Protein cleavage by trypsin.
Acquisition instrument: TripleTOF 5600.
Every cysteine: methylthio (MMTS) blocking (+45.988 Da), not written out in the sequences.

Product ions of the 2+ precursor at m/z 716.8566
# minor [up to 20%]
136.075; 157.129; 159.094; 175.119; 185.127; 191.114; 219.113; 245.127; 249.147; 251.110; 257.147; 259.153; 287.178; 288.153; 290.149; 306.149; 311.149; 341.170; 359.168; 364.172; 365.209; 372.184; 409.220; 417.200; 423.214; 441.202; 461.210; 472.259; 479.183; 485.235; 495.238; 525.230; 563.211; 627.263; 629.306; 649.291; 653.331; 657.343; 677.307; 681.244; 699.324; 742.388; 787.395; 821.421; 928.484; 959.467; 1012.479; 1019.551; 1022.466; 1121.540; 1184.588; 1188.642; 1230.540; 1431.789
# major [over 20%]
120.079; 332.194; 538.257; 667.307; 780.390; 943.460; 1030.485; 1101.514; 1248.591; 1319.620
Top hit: IAFASYLEEYAR
Certainty: secure, 99%
Alternative assignments: n/a
Calculated monoisotopic mass: 1431.7034 Da
Intensity explained: 67%
Cleavages seen: 10 of 11
Order not fixed by the main ion series: Y10-A11
Annotation: F immonium at 120.08, Y immonium at 136.08, y1 at 175.12, b2 at 185.13, int(AF) at 219.11, int(AFA) at 290.15, b3 at 332.19, y3 at 409.22, b5-H2O at 472.26, y4 at 538.26, y5-H2O at 649.29, b6 at 653.33, y5 at 667.31, y6 at 780.39, y7 at 943.46, y8-H2O at 1012.48, y8 at 1030.49, y9 at 1101.51, y10 at 1248.59, y11 at 1319.62